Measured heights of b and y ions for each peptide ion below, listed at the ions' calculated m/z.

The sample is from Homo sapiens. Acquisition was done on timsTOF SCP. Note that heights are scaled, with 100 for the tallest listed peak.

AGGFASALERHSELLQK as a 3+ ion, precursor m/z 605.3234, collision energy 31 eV
333.156;70 "b4"
388.255;46 "y3"
404.193;84 "b5"
501.340;70 "y4"
505.791;25 "y8++"
626.854;84 "y10++"
630.382;60 "y5"
662.373;89 "y11++"
705.889;97 "y12++"
741.407;43 "y13++"
770.399;45 "b15++"
804.389;100 "b9"
814.941;65 "y14++"
843.452;42 "y15++"
871.963;60 "y16++"

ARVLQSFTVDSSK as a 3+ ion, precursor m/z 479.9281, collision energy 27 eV
321.177;100 "y3"
327.214;36 "b3"
328.198;59 "b6++"
392.198;45 "y7++"
436.204;52 "y4"
440.298;41 "b4"
452.256;65 "b8++"
535.272;76 "y5"
568.357;44 "b5"
636.320;78 "y6"
655.389;56 "b6"
802.457;37 "b7"
870.420;24 "y8"
903.505;24 "b8"

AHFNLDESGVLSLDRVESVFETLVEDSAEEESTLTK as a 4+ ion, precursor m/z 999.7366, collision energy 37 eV
209.103;67 "b2"
361.245;73 "y3"
462.292;43 "y4"
535.749;79 "b10++"
549.324;54 "y5"
678.367;52 "y6"
807.409;31 "y7"
826.399;97 "y15++"
827.913;44 "b15++"
877.447;73 "b16++"
936.452;56 "y8"
941.968;100 "b17++"
1007.489;59 "y9"
1035.019;26 "b19++"
1094.521;24 "y10"
1108.553;78 "b20++"
1209.548;8 "y11"
1223.598;44 "b22++"
1280.140;85 "b23++"
1338.591;23 "y12"

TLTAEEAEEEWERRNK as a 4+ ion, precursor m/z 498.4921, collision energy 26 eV
444.744;64 "y6++"
509.265;100 "y7++"
516.266;89 "b5"
573.786;81 "y8++"
638.307;44 "y9++"
673.826;52 "y10++"
738.347;53 "y11++"
802.869;76 "y12++"

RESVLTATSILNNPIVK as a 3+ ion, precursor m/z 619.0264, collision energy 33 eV
343.695;53 "b6++"
399.248;71 "y7++"
429.738;100 "b8++"
455.790;47 "y8++"
456.318;77 "y4"
472.251;46 "b4"
473.254;65 "b9++"
499.306;82 "y9++"
570.361;64 "y5"
585.336;49 "b5"
586.338;46 "b11++"
643.359;46 "b12++"
684.404;49 "y6"
686.383;52 "b6"
757.420;70 "b7"
797.488;58 "y7"
910.572;70 "y8"
945.500;45 "b9"
997.604;32 "y9"
1058.584;56 "b10"
1098.652;6 "y10"

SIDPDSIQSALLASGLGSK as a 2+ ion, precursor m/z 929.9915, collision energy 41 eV
316.150;100 "b3"
461.272;76 "y5"
528.230;49 "b5"
548.304;66 "y6"
615.262;69 "b6"
619.341;35 "y7"
728.346;67 "b7"
732.425;48 "y8"
845.509;37 "y9"
856.405;18 "b8"
916.546;57 "y10"
1003.578;28 "y11"
1131.637;8 "y12"
1240.642;17 "b12"

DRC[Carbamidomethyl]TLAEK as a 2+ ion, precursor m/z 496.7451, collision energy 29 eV
272.135;100 "b2"
347.193;62 "y3"
432.166;35 "b3"
533.214;67 "b4"
561.324;54 "y5"
646.298;77 "b5"
717.335;72 "b6"
721.355;80 "y6"
846.377;53 "b7"

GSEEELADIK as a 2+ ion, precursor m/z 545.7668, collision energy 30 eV
260.197;51 "y2"
375.224;41 "y3"
403.146;53 "b4"
446.261;62 "y4"
559.345;70 "y5"
688.388;54 "y6"
817.430;100 "y7"
946.473;21 "y8"

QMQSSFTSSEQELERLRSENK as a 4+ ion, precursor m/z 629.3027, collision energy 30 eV
477.230;50 "y4"
562.229;76 "b5"
637.347;67 "y10++"
701.376;46 "y11++"
709.297;67 "b6"
765.897;100 "y12++"
809.413;73 "y13++"
852.929;82 "y14++"
903.453;67 "y15++"
976.987;59 "y16++"
1020.503;57 "y17++"

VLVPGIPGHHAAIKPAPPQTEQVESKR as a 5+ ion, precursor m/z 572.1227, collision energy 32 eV
309.682;81 "y5++"
312.228;70 "b3"
390.246;88 "y3"
488.757;93 "y8++"
519.289;83 "y4"
601.312;85 "y10++"
618.357;34 "y5"
649.839;100 "y11++"
685.357;13 "y12++"
746.416;18 "y6"
875.458;32 "y7"
976.506;78 "y8"
1104.564;77 "y9"
1201.617;6 "y10"
1466.760;50 "y13"

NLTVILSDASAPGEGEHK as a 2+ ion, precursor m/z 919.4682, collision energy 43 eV
284.172;100 "y2"
428.250;53 "b4"
541.334;79 "b5"
654.419;95 "b6"
656.300;27 "y6"
741.451;18 "b7"
753.353;53 "y7"
824.390;38 "y8"
856.477;32 "b8"
911.422;17 "y9"
927.515;45 "b9"
982.459;40 "y10"
1085.584;50 "b11"
1097.486;38 "y11"
1184.518;25 "y12"

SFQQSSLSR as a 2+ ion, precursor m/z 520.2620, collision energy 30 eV
235.108;25 "b2"
262.151;41 "y2"
363.166;22 "b3"
375.235;60 "y3"
462.267;100 "y4"
491.225;28 "b4"
549.299;53 "y5"
578.257;11 "b5"
677.358;90 "y6"
805.416;52 "y7"
952.485;24 "y8"

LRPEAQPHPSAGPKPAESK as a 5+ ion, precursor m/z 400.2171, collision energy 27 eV
234.145;82 "y2"
270.192;100 "b2"
378.716;68 "y7++"
434.225;80 "y4"
496.288;67 "b4"
531.277;58 "y5"
534.788;82 "y11++"
659.372;31 "y6"
695.383;72 "b6"
813.446;29 "y8"
971.516;52 "y10"
1068.568;33 "y11"